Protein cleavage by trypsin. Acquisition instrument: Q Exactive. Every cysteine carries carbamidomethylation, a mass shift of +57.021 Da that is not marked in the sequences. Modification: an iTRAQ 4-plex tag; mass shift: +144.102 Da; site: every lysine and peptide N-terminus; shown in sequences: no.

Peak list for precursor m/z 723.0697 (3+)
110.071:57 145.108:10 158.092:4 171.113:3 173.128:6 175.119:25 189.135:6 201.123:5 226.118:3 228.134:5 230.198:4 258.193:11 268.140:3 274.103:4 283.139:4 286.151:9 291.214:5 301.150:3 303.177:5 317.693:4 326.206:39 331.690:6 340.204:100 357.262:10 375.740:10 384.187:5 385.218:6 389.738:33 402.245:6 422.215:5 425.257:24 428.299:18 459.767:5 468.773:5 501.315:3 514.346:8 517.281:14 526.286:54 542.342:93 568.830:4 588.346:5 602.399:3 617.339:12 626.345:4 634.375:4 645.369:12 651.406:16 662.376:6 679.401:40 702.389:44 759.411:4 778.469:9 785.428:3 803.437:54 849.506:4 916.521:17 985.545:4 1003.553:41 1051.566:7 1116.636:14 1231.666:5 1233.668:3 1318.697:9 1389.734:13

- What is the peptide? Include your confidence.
  1. LVANHVASDISLTGGSVVQR, 99%

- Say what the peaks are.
  110.07  immonium H
145.11  tag ion
158.09  y(1)-NH3
171.11  int VA
173.13  int IS-CO
175.12  y(1)
201.12  int IS
228.13  int VQ
230.20  a(1)
258.19  b(1)
274.10  int ASD
286.15  y(2)-NH3
301.15  int GGSV
303.18  y(2)
331.69  b(5)-NH3^2+
340.20  b(5)^2+
357.26  b(2)
385.22  y(3)-NH3
389.74  b(6)^2+
402.25  y(3)
422.22  int VANH
425.26  b(7)^2+
428.30  b(3)
459.77  b(8)-H2O^2+
468.77  b(8)^2+
501.32  y(4)
514.35  a(4)
517.28  b(9)-H2O^2+
526.29  b(9)^2+
542.34  b(4)
588.35  y(5)
617.34  b(11)-H2O^2+
626.35  b(11)^2+
645.37  y(6)
651.41  a(5)
662.38  b(5)-NH3
679.40  b(5)
702.39  y(7)
778.47  b(6)
785.43  y(8)-H2O
803.44  y(8)
849.51  b(7)
916.52  y(9)
985.55  y(10)-H2O
1003.55  y(10)
1051.57  b(9)
1116.64  y(11)
1231.67  y(12)
1233.67  b(11)-H2O
1318.70  y(13)
1389.73  y(14)

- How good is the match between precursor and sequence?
  The calculated m/z equals 723.0699; accordingly, the error equals -0.3 ppm.

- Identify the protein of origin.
  Protein sel-1 homolog 1 (Sel1l, Q9Z2G6), residues 316 to 335.